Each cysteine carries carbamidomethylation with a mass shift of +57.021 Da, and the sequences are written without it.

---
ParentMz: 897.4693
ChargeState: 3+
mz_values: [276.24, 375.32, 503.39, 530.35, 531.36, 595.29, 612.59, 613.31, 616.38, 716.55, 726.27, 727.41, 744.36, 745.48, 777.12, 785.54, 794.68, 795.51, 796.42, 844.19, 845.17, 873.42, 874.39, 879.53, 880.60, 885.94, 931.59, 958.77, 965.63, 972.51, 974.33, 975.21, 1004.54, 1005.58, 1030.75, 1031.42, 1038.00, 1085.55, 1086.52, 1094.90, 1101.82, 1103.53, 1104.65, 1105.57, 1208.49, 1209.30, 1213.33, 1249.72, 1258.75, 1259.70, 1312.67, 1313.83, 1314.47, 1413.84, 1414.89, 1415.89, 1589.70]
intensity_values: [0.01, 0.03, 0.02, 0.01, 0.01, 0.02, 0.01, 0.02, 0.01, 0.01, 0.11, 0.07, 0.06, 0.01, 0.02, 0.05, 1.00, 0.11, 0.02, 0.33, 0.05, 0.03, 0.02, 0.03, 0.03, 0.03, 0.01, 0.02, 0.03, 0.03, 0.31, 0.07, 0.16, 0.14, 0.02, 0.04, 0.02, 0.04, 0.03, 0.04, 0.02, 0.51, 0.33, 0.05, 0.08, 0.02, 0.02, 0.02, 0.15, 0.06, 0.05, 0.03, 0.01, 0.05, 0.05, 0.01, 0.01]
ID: (+27.99)-LDDGTTLFLVPPSDFLTDVLQVTR (0.20); or LDDGT(+27.99)TLFLVPPSDFLTDVLQVTR (0.10)
The doubt is over which residue is modified.
Fragment ions for the first candidate: 375.32 y3, 613.31 b6-H2O, 726.27 b7-H2O, 744.36 b7, 745.48 b7 iso1, 785.54 y14-H2O(2+), 794.68 y14(2+), 844.19 y15(2+), 873.42 b8-H2O, 874.39 b8-H2O iso1, 880.60 b16(2+), 974.33 y17(2+), 1004.54 b9, 1030.75 y18(2+), 1038.00 b19(2+), 1094.90 b20(2+), 1103.53 b10, 1104.65 b10 iso1, 1208.49 b22(2+), 1258.75 b23(2+)

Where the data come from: The sample material stems from Arabidopsis thaliana. Digestion: trypsin. Analysis was carried out on LTQ Orbitrap Velos. MS2 resolution: low (0.5 m/z tolerance).